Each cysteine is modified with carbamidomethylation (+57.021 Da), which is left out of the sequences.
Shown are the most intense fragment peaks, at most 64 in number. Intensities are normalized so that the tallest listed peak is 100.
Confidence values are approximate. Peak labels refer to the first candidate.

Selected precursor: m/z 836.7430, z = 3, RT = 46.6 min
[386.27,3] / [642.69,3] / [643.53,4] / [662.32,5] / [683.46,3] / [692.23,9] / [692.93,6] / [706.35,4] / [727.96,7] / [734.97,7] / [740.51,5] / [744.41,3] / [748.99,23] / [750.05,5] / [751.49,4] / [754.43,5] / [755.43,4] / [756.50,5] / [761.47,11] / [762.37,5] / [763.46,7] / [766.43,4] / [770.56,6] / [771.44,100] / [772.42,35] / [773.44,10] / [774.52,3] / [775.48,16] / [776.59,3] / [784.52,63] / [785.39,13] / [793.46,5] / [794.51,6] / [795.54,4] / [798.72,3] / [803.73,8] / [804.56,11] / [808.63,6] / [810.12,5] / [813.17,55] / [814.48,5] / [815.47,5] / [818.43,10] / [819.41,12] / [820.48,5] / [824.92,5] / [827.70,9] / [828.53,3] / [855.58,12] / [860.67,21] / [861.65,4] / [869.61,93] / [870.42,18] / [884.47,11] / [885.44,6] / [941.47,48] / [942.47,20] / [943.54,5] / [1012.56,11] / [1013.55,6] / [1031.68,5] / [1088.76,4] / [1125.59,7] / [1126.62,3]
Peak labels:
692.23,b13^2
748.99,b14^2
771.44,y7
772.42,y7 iso1
775.48,b15-18^2
784.52,b15^2
804.56,y23^3 or b16-17^2
813.17,b16^2
860.67,b17-18^2
869.61,b17^2
884.47,y8
885.44,y8 iso1
941.47,y9
942.47,y9 iso1
1012.56,y10
1013.55,y10 iso1
1125.59,y11
1126.62,y11 iso1
Best match: PDGNHSSDPTEFVLAGLPNLNSAR, strong, 90%
PTMs: none; Precursor error: +1.2 ppm; Matched intensity: 66%; Bonds covered: 5 of 23; Measured neutral mass: 2507.207 Da

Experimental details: Sample conditions: run type: standard; material: synthetic tryptic peptide pool. Mass spectrometer: Orbitrap Fusion ETD. Fragmentation method: CID. Fragment masses are of low resolution, good to about 0.5 m/z. Source: synthetic peptides.